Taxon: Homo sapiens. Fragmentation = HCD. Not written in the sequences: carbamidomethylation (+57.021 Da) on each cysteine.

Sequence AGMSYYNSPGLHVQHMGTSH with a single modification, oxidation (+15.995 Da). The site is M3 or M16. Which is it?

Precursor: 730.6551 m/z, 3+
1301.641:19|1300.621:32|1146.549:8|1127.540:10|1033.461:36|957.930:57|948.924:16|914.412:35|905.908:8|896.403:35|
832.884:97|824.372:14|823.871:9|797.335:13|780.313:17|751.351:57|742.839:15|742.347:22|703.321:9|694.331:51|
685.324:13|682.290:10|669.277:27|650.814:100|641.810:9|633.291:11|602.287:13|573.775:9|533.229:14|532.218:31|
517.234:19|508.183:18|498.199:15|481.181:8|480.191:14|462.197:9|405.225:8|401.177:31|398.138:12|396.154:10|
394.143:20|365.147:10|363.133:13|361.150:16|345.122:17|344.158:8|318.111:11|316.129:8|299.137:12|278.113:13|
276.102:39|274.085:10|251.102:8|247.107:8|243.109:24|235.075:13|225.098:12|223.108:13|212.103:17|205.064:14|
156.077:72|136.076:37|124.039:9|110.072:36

The modification must be on M3, not on M16, to fit y12^2 at 650.814, y14^2 at 751.351 and y15^2 at 832.884. Localized to M3: AGM[Oxidation]SYYNSPGLHVQHMGTSH.

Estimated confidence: very strong, 99%
Ion assignments: 156.08 is y1 | 243.11 is y2 | 344.16 is y3 | 401.18 is y4 | 532.22 is y5 | 669.28 is y6 | 797.34 is y7 | 896.40 is y8 | 1033.46 is y9 | 517.23 is y9^2 | 1146.55 is y10 | 573.78 is y10^2 | 602.29 is y11^2 | 1300.62 is y12 | 650.81 is y12^2 | 694.33 is y13^2 | 751.35 is y14^2 | 832.88 is y15^2 | 914.41 is y16^2 | 957.93 is y17^2 | 276.10 is b3 | 363.13 is b4 | 225.10 is y2-18 | 780.31 is y7-17 | 641.81 is y12-18^2 | 685.32 is y13-18^2 | 742.35 is y14-18^2 | 742.84 is y14-17^2 | 823.87 is y15-18^2 | 824.37 is y15-17^2 | 905.91 is y16-17^2 | 948.92 is y17-18^2 | 212.10 is b3-64 | 299.14 is b4-64 | 345.12 is b4-18 | 462.20 is b5-64 | 508.18 is b5-18 | 205.06 is internal-GM[Oxidation] | 223.11 is internal-SY-28 | 235.08 is internal-M[Oxidation]S | 251.10 is internal-SY | 278.11 is internal-YN | 365.15 is internal-YNS | 398.14 is internal-M[Oxidation]SY | 405.23 is internal-PGLH | 110.07 is imm H | 136.08 is imm Y